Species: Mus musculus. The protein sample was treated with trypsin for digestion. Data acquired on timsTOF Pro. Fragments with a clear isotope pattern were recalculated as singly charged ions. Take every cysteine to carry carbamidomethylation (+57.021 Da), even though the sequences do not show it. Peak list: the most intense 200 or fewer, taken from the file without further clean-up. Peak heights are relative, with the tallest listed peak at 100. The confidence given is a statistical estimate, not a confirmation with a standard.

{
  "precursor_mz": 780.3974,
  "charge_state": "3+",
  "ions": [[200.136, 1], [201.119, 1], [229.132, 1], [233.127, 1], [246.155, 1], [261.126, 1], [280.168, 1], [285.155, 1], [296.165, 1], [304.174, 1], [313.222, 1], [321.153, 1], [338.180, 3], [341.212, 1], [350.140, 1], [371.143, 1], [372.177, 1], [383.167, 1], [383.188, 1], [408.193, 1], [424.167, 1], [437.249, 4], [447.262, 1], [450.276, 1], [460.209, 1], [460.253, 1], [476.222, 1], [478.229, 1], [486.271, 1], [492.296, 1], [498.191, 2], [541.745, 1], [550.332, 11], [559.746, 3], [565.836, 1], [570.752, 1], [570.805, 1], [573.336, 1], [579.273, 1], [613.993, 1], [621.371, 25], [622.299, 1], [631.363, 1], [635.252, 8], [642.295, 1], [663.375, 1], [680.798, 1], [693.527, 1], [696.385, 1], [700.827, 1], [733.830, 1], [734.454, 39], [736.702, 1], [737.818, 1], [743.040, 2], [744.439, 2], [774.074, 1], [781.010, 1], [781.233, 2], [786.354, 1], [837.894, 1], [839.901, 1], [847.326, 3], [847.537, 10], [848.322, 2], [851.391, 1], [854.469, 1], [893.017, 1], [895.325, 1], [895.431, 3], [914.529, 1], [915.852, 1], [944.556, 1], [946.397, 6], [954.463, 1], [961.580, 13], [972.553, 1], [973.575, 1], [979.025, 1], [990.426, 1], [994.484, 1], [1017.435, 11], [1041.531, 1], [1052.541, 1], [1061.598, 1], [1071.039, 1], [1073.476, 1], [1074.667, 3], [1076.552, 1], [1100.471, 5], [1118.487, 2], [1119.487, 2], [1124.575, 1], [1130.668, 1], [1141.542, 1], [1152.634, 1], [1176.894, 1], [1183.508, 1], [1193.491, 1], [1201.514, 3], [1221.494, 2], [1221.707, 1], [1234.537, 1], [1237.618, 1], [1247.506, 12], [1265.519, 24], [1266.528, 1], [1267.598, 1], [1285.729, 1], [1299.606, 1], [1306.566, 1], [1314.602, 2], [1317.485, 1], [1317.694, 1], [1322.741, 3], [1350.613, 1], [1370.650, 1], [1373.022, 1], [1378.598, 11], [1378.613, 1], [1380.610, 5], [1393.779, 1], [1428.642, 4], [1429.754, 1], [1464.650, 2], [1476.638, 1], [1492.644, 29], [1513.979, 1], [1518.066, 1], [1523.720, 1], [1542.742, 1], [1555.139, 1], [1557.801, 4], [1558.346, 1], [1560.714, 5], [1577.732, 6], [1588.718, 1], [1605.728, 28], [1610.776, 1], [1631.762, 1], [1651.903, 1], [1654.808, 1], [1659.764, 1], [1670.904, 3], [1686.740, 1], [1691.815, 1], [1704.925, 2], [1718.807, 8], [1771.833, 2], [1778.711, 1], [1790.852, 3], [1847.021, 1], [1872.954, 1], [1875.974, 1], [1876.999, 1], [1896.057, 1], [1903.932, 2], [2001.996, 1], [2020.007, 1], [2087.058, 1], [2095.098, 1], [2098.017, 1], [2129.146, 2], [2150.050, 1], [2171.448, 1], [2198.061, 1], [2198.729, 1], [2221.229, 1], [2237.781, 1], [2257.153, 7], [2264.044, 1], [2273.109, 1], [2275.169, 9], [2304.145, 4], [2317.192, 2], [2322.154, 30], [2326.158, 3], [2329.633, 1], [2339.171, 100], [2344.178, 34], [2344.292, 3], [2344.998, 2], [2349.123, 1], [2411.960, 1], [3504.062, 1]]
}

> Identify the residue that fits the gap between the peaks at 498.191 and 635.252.
The match is histidine (H): gap 137.061, residue mass 137.059.

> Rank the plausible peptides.
TSGHDHPDVATM[Oxidation]LNILALVYR, probability 0.99

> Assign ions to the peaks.
261.126 internal-M[Oxidation]L | 321.153 y(2)-NH3 | 338.180 y(2) | 383.167 b(4) | 383.188 internal-PDVA | 424.167 b(8)++ | 437.249 y(3) | 447.262 internal-ALVY | 498.191 b(5) | 550.332 y(4) | 559.746 b(11)++ | 621.371 y(5) | 635.252 b(6) | 680.798 b(13)-H2O++ | 734.454 y(6) | 737.818 b(14)-H2O++ | 847.326 b(8) | 847.537 y(7) | 848.322 b(8) iso1 | 851.391 b(16)-NH3++ | 895.431 b(17)++ | 944.556 y(8)-NH3 | 946.397 b(9) | 961.580 y(8) | 1017.435 b(10) | 1074.667 y(9) | 1100.471 b(11)-H2O | 1118.487 b(11) | 1119.487 b(11) iso1 | 1201.514 b(12)-CH4SO | 1221.707 y(10) | 1247.506 b(12)-H2O | 1265.519 b(12) | 1266.528 b(12) iso1 | 1314.602 b(13)-CH4SO | 1322.741 y(11) | 1350.613 a(13) | 1378.598 b(13) | 1393.779 y(12) | 1428.642 b(14)-CH4SO | 1464.650 a(14) | 1492.644 b(14) | 1577.732 a(15) | 1588.718 b(15)-NH3 | 1605.728 b(15) | 1654.808 b(16)-CH4SO | 1704.925 y(15) | 1718.807 b(16) | 1771.833 b(17)-H2O | 2001.996 b(19) | 2339.171 precursor

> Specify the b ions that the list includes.
b4, b5, b6, b8, b9, b10, b11, b12, b13, b14, b15, b16, b17 and b19.

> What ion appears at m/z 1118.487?
m/z 1118.487 corresponds to b(11), i.e. the first 11 residues (TSGHDHPDVAT), charge 1+.

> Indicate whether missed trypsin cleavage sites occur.
Missed sites: 0.